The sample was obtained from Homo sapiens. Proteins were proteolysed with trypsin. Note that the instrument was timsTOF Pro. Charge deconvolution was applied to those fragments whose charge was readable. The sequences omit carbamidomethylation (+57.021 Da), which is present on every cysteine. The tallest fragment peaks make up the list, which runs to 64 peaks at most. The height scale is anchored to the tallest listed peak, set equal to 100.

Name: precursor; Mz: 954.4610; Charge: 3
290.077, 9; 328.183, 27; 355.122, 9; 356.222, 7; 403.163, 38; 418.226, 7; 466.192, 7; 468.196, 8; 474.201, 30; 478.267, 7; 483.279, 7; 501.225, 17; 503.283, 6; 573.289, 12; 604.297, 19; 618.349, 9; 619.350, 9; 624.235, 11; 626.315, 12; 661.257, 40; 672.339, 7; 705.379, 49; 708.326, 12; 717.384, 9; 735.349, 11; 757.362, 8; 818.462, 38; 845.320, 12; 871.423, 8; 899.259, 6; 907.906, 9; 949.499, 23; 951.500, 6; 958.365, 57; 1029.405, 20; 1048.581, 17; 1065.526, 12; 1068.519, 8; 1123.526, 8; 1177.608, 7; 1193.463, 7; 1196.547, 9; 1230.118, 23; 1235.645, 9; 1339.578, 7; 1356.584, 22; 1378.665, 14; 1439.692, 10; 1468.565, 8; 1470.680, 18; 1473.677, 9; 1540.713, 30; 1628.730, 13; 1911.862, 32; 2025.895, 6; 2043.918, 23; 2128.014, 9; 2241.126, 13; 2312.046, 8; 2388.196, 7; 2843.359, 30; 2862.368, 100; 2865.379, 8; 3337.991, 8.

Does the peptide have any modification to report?
No, there is none to report.

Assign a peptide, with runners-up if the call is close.
CELAFLHTSHCLASGEVMISSLGDVK
P(correct): 99%
Next best: nothing close

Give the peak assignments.
| m/z | ion |
|---|---|
| 290.077 | b2 |
| 403.163 | b3 |
| 418.226 | y4 |
| 474.201 | b4 |
| 618.349 | y6 |
| 705.379 | y7 |
| 735.349 | b12++ |
| 818.462 | y8 |
| 871.423 | b7 |
| 949.499 | y9 |
| 1048.581 | y10 |
| 1177.608 | y11 |
| 1196.547 | b10 |
| 1230.118 | y23++ |
| 1356.584 | b11 |
| 1540.713 | b13 |
| 2025.895 | b18-H2O |
| 2043.918 | b18 |
| 2128.014 | y20 |
| 2241.126 | y21 |
| 2388.196 | y22 |

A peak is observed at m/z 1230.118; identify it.
You are looking at y23++ at m/z 1230.118, which corresponds to the last 23 residues (AFLHTSHCLASGEVMISSLGDVK), charge 2+.

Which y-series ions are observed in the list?
y4, y6, y7, y8, y9, y10, y11, y20, y21, y22 and y23.

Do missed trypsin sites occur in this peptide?
No site was missed.

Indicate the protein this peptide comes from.
Methanethiol oxidase (SELENBP1, Q13228), residues 131 to 156.